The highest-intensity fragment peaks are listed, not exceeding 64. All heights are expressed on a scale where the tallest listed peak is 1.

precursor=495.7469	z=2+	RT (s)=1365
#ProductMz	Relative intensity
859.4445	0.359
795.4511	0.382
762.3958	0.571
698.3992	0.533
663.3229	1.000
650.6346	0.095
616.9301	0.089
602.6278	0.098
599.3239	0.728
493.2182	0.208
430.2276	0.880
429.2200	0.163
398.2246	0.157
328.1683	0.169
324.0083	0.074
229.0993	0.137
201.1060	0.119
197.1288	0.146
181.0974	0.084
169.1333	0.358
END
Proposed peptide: MPVGINM(+15.99)GR
Match confidence: 99%
Molecular formula: C40H71N13O12S2
Calculated monoisotopic mass: 989.4787 Da
Precursor error: +0.6 ppm
Backbone bonds with an ion: 4 of 8
Protein match: Probable alpha,alpha-trehalose-phosphate synthase [UDP-forming] 7 (TPS7, Q9LMI0)
Stretches of unproven order: G4-I5, N6-R9
Interpreted peaks: 493.22 y4; 663.32 y6; 762.40 y7; 859.44 y8; 430.23 y8 2+; 229.10 b2; 328.17 b3; 429.22 y4-CH4SO; 599.32 y6-CH4SO; 795.45 y8-CH4SO; 398.22 y8-CH4SO 2+; 201.11 a2; 169.13 int PV-CO; 197.13 int PV

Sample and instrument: This one is from Arabidopsis thaliana. The digestion used trypsin.